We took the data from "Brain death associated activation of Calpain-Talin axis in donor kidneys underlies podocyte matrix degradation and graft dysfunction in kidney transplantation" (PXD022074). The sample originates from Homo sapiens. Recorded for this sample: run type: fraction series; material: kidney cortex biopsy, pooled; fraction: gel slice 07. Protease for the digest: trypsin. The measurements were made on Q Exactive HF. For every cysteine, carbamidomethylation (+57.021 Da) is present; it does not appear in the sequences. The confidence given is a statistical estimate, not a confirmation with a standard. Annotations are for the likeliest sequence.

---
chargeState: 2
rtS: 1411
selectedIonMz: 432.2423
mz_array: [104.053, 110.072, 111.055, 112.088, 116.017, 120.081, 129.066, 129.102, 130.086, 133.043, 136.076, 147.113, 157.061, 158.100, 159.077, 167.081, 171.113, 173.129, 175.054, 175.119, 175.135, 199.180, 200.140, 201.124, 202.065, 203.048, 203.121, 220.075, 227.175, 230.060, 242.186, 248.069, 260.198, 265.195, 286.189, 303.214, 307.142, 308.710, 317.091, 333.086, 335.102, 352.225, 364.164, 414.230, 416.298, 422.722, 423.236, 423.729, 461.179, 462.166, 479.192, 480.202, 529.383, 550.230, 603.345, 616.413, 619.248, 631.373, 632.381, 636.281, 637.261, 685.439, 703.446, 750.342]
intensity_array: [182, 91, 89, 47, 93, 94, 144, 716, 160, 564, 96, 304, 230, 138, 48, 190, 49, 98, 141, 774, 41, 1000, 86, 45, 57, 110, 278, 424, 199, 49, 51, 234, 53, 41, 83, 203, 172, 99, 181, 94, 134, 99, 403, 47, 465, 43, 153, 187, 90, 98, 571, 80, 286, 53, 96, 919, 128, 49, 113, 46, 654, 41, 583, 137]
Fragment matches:
- imm(R-NH3), 112.088
- a1, 133.043
- internal SL-CO, 173.129
- y1, 175.119
- internal LL-CO, 199.180
- internal SL, 201.124
- a2, 220.075
- internal LL, 227.175
- b2-H2O, 230.060
- internal LK, 242.186
- b2, 248.069
- y4 2+, 265.195
- y2-NH3, 286.189
- y2, 303.214
- y5 2+, 308.710
- b3-H2O, 317.091
- b3, 335.102
- y6 2+, 352.225
- y3, 416.298
- precursor-H2O 2+, 423.236
- precursor-NH3 2+, 423.729
- y4, 529.383
- y5, 616.413
- y6-H2O, 685.439
- y6, 703.446
Suggested sequence: CSSLLKR
Confidence: 0.99
Mods: only the fixed ones
Chemical formula: C35H66N12O11S
Calculated monoisotopic mass: 862.4695 Da
Mass error: +0.7 ppm
Bonds covered: 6 of 6
Organism: Homo sapiens
Precursor neutral mass: 862.470 Da
Order not shown by the fragments: none